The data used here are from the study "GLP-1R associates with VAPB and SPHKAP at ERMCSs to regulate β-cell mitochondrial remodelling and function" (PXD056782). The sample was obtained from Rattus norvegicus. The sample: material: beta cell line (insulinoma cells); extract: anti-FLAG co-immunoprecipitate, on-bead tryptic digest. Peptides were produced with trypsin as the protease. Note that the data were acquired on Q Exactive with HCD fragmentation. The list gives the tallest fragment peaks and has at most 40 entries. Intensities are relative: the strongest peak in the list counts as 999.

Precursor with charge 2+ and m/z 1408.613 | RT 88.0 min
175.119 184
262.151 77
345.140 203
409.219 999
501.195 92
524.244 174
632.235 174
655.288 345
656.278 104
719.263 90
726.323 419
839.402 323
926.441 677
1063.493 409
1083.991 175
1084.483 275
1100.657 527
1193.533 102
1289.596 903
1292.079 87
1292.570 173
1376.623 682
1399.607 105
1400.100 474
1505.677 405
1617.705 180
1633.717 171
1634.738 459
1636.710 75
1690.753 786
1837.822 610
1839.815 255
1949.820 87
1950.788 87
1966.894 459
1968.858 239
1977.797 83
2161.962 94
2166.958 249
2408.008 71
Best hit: SEQSSMSIEFGQESPEHSLAMDFSR
Match probability: 99%
Other possibilities: none
Modifications: none
Elemental formula: C117H178N32O45S2
Monoisotopic mass: 2815.2065 Da
Share of listed intensity explained: 77%
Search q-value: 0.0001
Protein match: Microtubule-associated protein 1B (Map1b, P15205)
Location: 1633-1657
Taxon: Rattus norvegicus
Neutral mass: 2815.211 Da
Order not shown by the fragments: S1-Q3, S4-M6, S7-E9, P15-E16
Assignments: 175.119 is y1 | 262.151 is y2 | 345.140 is b3 | 409.219 is y3 | 501.195 is b5-18 | 524.244 is y4 | 632.235 is b6-18 | 655.288 is y5 | 719.263 is b7-18 | 726.323 is y6 | 839.402 is y7 | 926.441 is y8 | 1063.493 is y9 | 1083.991 is y19^2 | 1289.596 is y11 | 1292.079 is y23-17^2 | 1292.570 is y23-17^2+i | 1376.623 is y12 | 1399.607 is prec-18^2 | 1400.100 is prec-17^2 | 1505.677 is y13 | 1633.717 is y14 | 1690.753 is y15 | 1837.822 is y16 | 1949.820 is y17-17 | 1977.797 is b18 | 2161.962 is b20 | 2166.958 is y19 | 2408.008 is b22